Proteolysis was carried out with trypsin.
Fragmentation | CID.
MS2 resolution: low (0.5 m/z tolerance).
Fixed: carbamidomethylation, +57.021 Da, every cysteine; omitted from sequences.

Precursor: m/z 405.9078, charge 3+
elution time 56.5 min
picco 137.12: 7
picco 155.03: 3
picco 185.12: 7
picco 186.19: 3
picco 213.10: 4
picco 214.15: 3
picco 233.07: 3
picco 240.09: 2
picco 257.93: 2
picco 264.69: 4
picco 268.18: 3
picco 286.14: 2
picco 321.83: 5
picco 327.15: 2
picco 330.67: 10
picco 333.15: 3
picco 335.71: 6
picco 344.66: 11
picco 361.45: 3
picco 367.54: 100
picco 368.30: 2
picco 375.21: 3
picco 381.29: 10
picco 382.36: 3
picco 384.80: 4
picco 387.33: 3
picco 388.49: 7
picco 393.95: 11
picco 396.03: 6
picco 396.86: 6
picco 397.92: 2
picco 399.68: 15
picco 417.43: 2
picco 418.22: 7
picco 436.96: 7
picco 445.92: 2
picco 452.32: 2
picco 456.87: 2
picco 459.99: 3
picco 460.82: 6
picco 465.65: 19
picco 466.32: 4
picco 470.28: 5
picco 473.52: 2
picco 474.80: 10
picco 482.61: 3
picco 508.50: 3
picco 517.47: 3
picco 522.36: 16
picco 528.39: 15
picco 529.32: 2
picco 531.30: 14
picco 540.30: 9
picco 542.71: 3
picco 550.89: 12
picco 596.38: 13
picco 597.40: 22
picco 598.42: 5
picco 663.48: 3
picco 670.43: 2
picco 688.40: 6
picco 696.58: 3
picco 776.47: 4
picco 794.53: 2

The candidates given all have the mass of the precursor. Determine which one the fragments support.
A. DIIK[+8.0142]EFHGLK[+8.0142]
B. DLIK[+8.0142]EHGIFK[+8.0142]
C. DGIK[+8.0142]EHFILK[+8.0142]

C: DGIK[+8.0142]EHFILK[+8.0142].

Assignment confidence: 0.99
Peaks accounted for: 381.29 -> y3, 528.39 -> y4, 794.53 -> y6, 550.89 -> y9 2+, 367.54 -> y9 3+, 286.14 -> b3, 688.40 -> b6, 344.66 -> b6 2+, 418.22 -> b7 2+, 474.80 -> b8 2+, 531.30 -> b9 2+, 465.65 -> y7 2+ or b8-H2O 2+, 522.36 -> y8 2+ or b9-H2O 2+, 382.36 -> y3 iso1, 529.32 -> y4 iso1